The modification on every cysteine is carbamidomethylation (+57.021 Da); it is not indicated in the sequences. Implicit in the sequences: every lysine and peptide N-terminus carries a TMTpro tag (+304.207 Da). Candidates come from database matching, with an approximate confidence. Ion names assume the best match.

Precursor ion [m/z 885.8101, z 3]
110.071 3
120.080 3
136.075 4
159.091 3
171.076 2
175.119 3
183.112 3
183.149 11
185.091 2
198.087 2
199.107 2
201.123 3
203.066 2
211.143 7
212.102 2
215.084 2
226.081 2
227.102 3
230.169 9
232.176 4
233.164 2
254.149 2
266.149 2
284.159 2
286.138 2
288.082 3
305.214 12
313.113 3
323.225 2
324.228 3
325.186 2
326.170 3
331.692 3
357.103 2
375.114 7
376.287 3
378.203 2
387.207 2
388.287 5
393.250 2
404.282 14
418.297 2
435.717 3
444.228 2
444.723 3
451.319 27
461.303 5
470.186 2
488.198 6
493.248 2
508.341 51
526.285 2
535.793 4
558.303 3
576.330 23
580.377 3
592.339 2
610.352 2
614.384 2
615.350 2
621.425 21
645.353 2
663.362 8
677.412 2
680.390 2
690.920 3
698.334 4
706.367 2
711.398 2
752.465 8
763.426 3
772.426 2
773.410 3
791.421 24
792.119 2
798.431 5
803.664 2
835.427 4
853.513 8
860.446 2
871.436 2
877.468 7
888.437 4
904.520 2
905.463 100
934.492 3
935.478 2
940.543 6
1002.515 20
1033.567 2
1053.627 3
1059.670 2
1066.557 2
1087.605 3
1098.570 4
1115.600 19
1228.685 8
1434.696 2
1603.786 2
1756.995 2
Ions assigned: 451.319 is y1, 508.341 is y2, 621.425 is y3, 752.465 is y4, 853.513 is y5, 940.543 is y6, 1053.627 is y7, 404.282 is b1, 461.303 is b2, 576.330 is b3, 663.362 is b4, 791.421 is b5, 905.463 is b6, 1002.515 is b7, 1115.600 is b8, 1228.685 is b9, 645.353 is b4-H2O, 773.410 is b5-H2O, 888.437 is b6-NH3, 1098.570 is b8-NH3, 376.287 is a1, 763.426 is a5, 877.468 is a6, 1087.605 is a8, 183.112 is LS-H2O internal, 183.149 is PL-CO internal, 201.123 is LS internal, 203.066 is DS internal, 211.143 is PL internal, 212.102 is NP internal, 286.138 is GDL internal, 288.082 is DGD internal, 324.228 is PLL internal, 325.186 is NPL internal, 375.114 is SDGD internal, 526.285 is PLLSD internal, 305.214 is tag ion
Possible identities:
1. VGDSQNPLLSDGDLSTMIGK (99%)
Calculated mass: 2654.4082 Da; Precursor mass error: +0.1 ppm; Explained intensity: 73%; Bonds covered: 16 of 19; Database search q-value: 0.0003; From protein: Transcription initiation factor IIB (Gtf2b, P62915); Residues: 67-86; Organism: Mus musculus; Observed mass: 2654.408 Da; Order not shown by the fragments: S10-D13

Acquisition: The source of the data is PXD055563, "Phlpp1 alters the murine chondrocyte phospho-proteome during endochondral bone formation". The sample derives from Mus musculus. The sample: material: chondrocytes; extract: total protein (unenriched); fraction: 04. Digestion: trypsin. Acquired on Orbitrap Fusion Lumos.